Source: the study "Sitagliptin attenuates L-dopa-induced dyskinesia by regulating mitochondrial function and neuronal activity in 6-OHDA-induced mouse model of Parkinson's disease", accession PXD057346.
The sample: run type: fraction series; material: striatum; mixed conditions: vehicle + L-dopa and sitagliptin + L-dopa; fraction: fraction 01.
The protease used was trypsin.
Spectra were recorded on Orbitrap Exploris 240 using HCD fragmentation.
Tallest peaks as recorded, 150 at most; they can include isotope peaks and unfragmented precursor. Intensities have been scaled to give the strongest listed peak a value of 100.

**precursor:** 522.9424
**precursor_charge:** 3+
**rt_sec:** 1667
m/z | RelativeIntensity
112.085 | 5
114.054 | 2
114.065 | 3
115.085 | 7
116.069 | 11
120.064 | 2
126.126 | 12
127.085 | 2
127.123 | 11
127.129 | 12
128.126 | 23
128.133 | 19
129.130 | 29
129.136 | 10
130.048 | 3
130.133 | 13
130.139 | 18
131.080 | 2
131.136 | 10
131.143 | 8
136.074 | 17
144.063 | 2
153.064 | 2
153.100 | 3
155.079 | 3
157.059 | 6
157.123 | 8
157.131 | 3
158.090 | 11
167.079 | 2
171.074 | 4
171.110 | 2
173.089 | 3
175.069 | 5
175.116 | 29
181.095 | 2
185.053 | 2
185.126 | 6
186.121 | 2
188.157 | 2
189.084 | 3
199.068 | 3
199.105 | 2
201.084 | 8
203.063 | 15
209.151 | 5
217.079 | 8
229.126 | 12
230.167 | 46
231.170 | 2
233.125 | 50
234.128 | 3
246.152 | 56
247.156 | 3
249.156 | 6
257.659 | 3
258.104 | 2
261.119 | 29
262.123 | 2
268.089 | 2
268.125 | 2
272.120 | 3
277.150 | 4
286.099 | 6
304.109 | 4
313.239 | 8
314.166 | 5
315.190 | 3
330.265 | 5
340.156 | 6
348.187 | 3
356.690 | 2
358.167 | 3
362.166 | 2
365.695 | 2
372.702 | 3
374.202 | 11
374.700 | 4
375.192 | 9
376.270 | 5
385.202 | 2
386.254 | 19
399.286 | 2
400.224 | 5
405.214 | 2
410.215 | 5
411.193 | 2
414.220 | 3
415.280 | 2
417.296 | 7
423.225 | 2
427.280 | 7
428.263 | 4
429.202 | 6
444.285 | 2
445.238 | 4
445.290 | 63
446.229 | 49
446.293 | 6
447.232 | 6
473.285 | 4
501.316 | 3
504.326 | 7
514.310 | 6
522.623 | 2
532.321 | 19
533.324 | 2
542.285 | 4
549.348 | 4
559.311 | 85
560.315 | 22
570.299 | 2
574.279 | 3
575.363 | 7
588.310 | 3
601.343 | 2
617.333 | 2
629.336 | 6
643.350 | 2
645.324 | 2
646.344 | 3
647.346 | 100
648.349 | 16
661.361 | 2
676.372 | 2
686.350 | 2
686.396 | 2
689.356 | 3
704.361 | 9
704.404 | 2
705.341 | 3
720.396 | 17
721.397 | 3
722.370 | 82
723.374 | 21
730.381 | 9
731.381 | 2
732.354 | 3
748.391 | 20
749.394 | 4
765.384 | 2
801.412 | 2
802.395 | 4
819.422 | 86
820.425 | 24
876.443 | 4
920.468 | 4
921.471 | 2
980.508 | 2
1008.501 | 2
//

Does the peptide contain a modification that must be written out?
Yes, the peptide carries a TMT 6/10/11-plex tag on K2.

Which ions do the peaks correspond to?
y1 = 175.116 | y2 = 246.152 | y3 = 375.192 | y4 = 446.229 | y5 = 559.311 | y6 = 722.370 | y7 = 819.422 | y7++ = 410.215 | y8 = 920.468 | b2 = 445.290 | b3 = 532.321 | b4 = 647.346 | b5 = 748.391 | b6++ = 423.225 | b7 = 1008.501 | y1-NH3 = 158.090 | y2-NH3 = 229.126 | y3-NH3 = 358.167 | y4-NH3 = 429.202 | y5-NH3 = 542.285 | y6-H2O = 704.361 | y6-NH3 = 705.341 | y7-H2O = 801.412 | y7-NH3 = 802.395 | b2-H2O = 427.280 | b2-NH3 = 428.263 | b3-H2O = 514.310 | b3-H2O++ = 257.659 | b4-H2O = 629.336 | b5-H2O = 730.381 | b5-H2O++ = 365.695 | b6-H2O++ = 414.220 | a2 = 417.296 | a3 = 504.326 | a5 = 720.396 | a7 = 980.508 | internal LA-CO = 157.131 | internal TP-CO = 171.110 | internal AE-CO = 173.089 | internal SD-CO = 175.069 | internal TP-H2O = 181.095 | internal SD-H2O = 185.053 | internal LA = 185.126 | internal DT-CO = 189.084 | internal DT-H2O = 199.068 | internal TP = 199.105 | internal AE = 201.084 | internal SD = 203.063 | internal DT = 217.079 | internal PY-CO = 233.125 | internal YL-CO = 249.156 | internal PY = 261.119 | internal AEA = 272.120 | internal YL = 277.150 | internal SDT-H2O = 286.099 | internal SDT = 304.109 | internal LAE = 314.166 | internal YLA = 348.187 | internal TPY = 362.166 | internal PYL = 374.202 | internal LAEA = 385.202 | internal PYLA = 445.238 | internal K[+229.1629]SD = 560.315 | internal PYLAE = 574.279 | internal K[+229.1629]SDT = 661.361 | R-NH3 immonium = 112.085 | Y immonium = 136.074 | cleaved tag = 230.167 | tag reporter = 126.126 | tag reporter = 127.123 | tag reporter = 127.129 | tag reporter = 128.126 | tag reporter = 128.133 | tag reporter = 129.130 | tag reporter = 129.136 | tag reporter = 130.133 | tag reporter = 130.139 | tag reporter = 131.136 | tag reporter = 131.143 | cleaved tag isotope = 231.170 | internal PY-CO isotope = 234.128 | y2 isotope = 247.156 | internal PY isotope = 262.123 | b2 isotope = 446.293 | y4 isotope = 447.232 | b3 isotope = 533.324 | b4 isotope = 648.349 | a5 isotope = 721.397 | y6 isotope = 723.374 | b5-H2O isotope = 731.381 | b5 isotope = 749.394 | y7 isotope = 820.425 | y8 isotope = 921.471

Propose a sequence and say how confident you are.
SK[+229.1629]SDTPYLAEAR (99%)

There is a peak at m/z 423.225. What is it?
Ion: b6++. m/z: 423.225. Corresponds to the first 6 residues (SKSDTP), charge 2+.